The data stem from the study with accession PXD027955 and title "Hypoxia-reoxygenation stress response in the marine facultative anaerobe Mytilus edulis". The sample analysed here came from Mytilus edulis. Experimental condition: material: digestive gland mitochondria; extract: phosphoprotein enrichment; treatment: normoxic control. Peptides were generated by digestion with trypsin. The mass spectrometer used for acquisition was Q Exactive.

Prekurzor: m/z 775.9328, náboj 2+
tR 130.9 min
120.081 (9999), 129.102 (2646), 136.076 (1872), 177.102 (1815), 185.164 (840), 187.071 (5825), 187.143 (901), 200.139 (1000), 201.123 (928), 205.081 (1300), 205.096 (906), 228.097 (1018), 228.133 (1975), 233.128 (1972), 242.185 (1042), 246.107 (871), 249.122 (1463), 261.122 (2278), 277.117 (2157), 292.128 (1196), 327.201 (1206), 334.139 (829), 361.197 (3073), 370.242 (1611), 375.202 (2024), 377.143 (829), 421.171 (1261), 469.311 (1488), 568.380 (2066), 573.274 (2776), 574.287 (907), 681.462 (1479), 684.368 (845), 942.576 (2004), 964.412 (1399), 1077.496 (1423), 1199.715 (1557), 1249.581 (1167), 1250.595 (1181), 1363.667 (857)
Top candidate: LKQVVLNFLSGFEG
Assignment confidence: 0.99
Monoisotopic mass: 1549.8504 Da
Error: +0.4 ppm
Share of listed intensity explained: 63%
Cleavages seen: 8 of 13
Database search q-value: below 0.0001
Order taken from the database: L1-K2, N7-F8, L9-G11, E13-G14
Explained peaks:
| m/z | ion |
|---|---|
| 120.081 | immonium F |
| 177.102 | int GF-28 |
| 187.071 | y2-18 |
| 200.139 | int QV-28 |
| 201.123 | int LS |
| 205.081 | y2 |
| 205.096 | int GF |
| 228.133 | int QV |
| 242.185 | b2 |
| 249.122 | int FE-28 |
| 277.117 | int FE |
| 292.128 | int SGF |
| 327.201 | int QVV |
| 334.139 | y3-18 |
| 370.242 | b3 |
| 375.202 | int LNF |
| 421.171 | int SGFE |
| 469.311 | b4 |
| 568.380 | b5 |
| 681.462 | b6 |
| 942.576 | b8 |
| 1199.715 | b11 |